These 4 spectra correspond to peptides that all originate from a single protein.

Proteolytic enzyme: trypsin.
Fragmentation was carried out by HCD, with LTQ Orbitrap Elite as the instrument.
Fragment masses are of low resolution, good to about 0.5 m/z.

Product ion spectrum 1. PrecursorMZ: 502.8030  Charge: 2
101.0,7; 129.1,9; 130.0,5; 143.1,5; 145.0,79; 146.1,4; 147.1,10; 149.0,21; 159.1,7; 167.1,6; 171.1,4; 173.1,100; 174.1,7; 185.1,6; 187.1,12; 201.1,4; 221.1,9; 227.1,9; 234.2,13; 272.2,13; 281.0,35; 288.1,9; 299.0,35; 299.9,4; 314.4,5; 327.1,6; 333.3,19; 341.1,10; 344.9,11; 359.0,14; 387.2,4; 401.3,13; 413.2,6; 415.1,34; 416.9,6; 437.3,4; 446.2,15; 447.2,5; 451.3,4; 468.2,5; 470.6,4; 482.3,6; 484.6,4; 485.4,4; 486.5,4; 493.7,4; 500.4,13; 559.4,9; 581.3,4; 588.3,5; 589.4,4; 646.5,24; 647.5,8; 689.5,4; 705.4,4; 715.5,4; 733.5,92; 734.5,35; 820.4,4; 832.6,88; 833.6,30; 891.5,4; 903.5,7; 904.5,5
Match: TAVSSIIVSK
Confidence in the match: 0.99
Matched peaks:
* 147.1 = y1
* 234.2 = y2
* 333.3 = y3
* 559.4 = y5
* 646.5 = y6
* 733.5 = y7
* 832.6 = y8
* 416.9 = y8²⁺
* 903.5 = y9
* 173.1 = b2
* 272.2 = b3
* 129.1 = y1-H2O
* 715.5 = y7-H2O
* 341.1 = b4-H2O
* 145.0 = a2
* 446.2 = b5 or y4
* 647.5 = y6 13C
* 734.5 = y7 13C
* 833.6 = y8 13C
* 904.5 = y9 13C

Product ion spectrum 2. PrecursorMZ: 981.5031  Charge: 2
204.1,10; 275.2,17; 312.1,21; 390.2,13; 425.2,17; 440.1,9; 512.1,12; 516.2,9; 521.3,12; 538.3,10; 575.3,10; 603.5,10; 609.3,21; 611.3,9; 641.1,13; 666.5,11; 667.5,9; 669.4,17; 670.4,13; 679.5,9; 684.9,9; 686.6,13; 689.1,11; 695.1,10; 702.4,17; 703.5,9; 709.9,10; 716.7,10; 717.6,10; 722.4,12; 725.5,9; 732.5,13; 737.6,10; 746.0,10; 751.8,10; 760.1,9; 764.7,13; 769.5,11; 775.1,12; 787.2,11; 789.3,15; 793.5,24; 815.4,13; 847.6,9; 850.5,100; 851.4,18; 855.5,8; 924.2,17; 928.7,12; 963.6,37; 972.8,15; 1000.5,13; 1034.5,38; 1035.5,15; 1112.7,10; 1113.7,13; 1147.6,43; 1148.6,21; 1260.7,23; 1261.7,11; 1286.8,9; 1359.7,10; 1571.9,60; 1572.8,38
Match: DFKPDVIIAIGGGSAMDAGK
Confidence in the match: 0.99
Matched peaks:
* 204.1 = y2
* 275.2 = y3
* 390.2 = y4
* 521.3 = y5
* 679.5 = y7
* 793.5 = y9
* 850.5 = y10
* 963.6 = y11
* 1034.5 = y12
* 1147.6 = y13
* 1260.7 = y14
* 1359.7 = y15
* 1571.9 = y17
* 924.2 = y19²⁺
* 702.4 = b6
* 815.4 = b7
* 928.7 = b8
* 1112.7 = b10
* 575.3 = y6-NH3 or a5
* 972.8 = prec-H2O²⁺
* 703.5 = b6 13C
* 851.4 = y10 13C
* 1035.5 = y12 13C
* 1148.6 = y13 13C
* 1261.7 = y14 13C

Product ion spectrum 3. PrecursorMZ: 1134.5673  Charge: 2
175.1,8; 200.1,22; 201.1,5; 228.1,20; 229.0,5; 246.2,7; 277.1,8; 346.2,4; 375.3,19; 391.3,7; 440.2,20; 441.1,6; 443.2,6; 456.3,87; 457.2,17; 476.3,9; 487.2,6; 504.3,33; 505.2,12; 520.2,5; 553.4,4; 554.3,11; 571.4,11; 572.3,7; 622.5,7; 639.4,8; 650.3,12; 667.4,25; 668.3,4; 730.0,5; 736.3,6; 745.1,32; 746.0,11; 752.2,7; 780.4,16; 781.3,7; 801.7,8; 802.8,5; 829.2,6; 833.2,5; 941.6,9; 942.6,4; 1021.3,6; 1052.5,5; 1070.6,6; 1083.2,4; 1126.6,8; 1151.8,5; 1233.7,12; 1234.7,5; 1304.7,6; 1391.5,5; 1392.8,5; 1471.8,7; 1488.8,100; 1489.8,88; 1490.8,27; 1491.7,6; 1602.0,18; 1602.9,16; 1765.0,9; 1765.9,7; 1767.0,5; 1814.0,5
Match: NIFEYLPSAYENGAKDPIAR
Confidence in the match: 0.99
Matched peaks:
* 175.1 = y1
* 246.2 = y2
* 456.3 = y4
* 571.4 = y5
* 941.6 = y9
* 1070.6 = y10
* 1233.7 = y11
* 1304.7 = y12
* 1488.8 = y14
* 745.1 = y14²⁺
* 1602.0 = y15
* 801.7 = y15²⁺
* 1765.0 = y16
* 1021.3 = y18²⁺
* 228.1 = b2
* 375.3 = b3
* 504.3 = b4
* 667.4 = b5
* 780.4 = b6
* 553.4 = y5-H2O
* 1052.5 = y10-H2O
* 1471.8 = y14-NH3
* 487.2 = b4-NH3
* 650.3 = b5-NH3
* 200.1 = a2
* 476.3 = a4
* 639.4 = a5
* 457.2 = y4 13C
* 505.2 = b4 13C
* 668.3 = b5 13C
* 781.3 = b6 13C
* 942.6 = y9 13C
* 1234.7 = y11 13C
* 1489.8 = y14 13C
* 1602.9 = y15 13C
* 1765.9 = y16 13C

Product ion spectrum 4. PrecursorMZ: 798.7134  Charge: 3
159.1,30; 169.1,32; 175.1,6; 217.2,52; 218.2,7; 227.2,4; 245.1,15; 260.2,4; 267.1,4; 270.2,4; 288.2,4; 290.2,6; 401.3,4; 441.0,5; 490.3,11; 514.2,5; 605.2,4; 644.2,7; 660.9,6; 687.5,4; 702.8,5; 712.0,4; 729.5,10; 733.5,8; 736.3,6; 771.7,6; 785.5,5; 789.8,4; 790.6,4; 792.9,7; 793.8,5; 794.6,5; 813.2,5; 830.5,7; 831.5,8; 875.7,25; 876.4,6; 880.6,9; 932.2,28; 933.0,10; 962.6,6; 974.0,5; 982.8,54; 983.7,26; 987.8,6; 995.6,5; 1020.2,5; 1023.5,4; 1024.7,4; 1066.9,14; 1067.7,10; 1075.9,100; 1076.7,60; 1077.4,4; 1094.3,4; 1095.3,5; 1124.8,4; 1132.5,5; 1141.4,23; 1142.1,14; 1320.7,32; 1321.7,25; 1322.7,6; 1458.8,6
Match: IMWTLYEHPEVDFQDLAMR
Confidence in the match: 0.99
Matched peaks:
* 175.1 = y1
* 490.3 = y4
* 605.2 = y5
* 733.5 = y6
* 880.6 = y7
* 995.6 = y8
* 1320.7 = y11
* 660.9 = y11²⁺
* 729.5 = y12²⁺
* 875.7 = y14²⁺
* 932.2 = y15²⁺
* 982.8 = y16²⁺
* 1075.9 = y17²⁺
* 1141.4 = y18²⁺
* 245.1 = b2
* 831.5 = b13²⁺
* 288.2 = y2-H2O
* 227.2 = b2-H2O
* 514.2 = b4-H2O
* 217.2 = a2
* 1066.9 = y17-H2O²⁺ or y17-NH3²⁺
* 159.1 = imm W
* 1321.7 = y11 13C

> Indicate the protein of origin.
Aldehyde-alcohol dehydrogenase (Ccel_3198, B8I0G2, Ruminiclostridium cellulolyticum).

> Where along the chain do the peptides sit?
TAVSSIIVSK (232-241), DFKPDVIIAIGGGSAMDAGK (538-557), IMWTLYEHPEVDFQDLAMR (558-576), NIFEYLPSAYENGAKDPIAR (685-704).

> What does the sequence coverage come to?
8% of the protein: 69 of 867 residues.